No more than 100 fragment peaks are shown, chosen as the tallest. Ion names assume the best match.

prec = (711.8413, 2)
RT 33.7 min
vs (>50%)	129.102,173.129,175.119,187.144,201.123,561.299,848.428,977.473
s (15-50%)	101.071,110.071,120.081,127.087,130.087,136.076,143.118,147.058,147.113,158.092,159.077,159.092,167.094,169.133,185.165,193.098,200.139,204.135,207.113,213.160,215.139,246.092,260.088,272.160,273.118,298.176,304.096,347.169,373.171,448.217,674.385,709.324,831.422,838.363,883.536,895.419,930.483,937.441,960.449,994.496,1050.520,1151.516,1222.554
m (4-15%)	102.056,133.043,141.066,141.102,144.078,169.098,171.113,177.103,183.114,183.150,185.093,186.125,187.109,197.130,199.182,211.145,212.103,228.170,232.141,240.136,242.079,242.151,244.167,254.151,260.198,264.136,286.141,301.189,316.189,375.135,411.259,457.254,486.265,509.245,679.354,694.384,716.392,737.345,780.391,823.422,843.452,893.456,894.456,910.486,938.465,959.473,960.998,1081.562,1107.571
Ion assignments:
101.071 → immonium Q
102.056 → immonium E
136.076 → immonium Y
158.092 → y1-NH3
175.119 → y1
232.141 → y2
242.079 → b2-H2O
260.088 → b2
373.171 → b3
486.265 → b4
709.324 → y6
838.363 → y7
937.441 → y8
1050.520 → y9
Peptide: [Carbamidomethyl]-SDILVEYQGEGR
Probability correct: 20%
Close rivals: SD[Carbamidomethyl]ILVEYQGEGR 20%
Neutral mass: 1421.668 Da

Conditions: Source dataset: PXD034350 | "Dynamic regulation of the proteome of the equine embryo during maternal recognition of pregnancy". Species of origin: Equus caballus. The sample: material: embryo (conceptus). Proteins were subjected to digestion with trypsin. Instrument used: Q Exactive HF. Fragmentation used: HCD.